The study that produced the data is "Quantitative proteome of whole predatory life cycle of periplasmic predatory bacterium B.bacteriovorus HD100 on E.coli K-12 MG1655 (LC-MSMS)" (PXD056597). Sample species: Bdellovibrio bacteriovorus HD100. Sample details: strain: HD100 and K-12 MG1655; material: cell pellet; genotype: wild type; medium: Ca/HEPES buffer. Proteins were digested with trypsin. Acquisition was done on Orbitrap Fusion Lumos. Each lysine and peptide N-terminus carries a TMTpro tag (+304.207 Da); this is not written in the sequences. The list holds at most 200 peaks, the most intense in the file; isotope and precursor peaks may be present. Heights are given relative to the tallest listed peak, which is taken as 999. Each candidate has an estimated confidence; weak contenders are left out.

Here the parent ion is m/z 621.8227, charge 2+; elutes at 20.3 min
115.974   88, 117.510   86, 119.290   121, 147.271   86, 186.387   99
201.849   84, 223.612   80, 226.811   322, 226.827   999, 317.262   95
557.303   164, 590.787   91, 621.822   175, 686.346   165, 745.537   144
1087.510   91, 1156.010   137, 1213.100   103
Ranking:
  HDEPSPTR (90%)
Formula: C46[13C]7H84N14[15N]2O18; Calculated monoisotopic mass: 1241.6325 Da; Matched intensity: 16%; Bonds covered: 2 of 7; Protein: Protein nucleotidyltransferase YdiU (ydiU, Q6MM45); Species: Bdellovibrio bacteriovorus; Neutral mass: 1241.631 Da; Residues whose order the peaks leave open: H1-D2, P4-R8
Peaks accounted for: 557.30 [b2]; 686.35 [b3]; 621.82 [precursor 2+]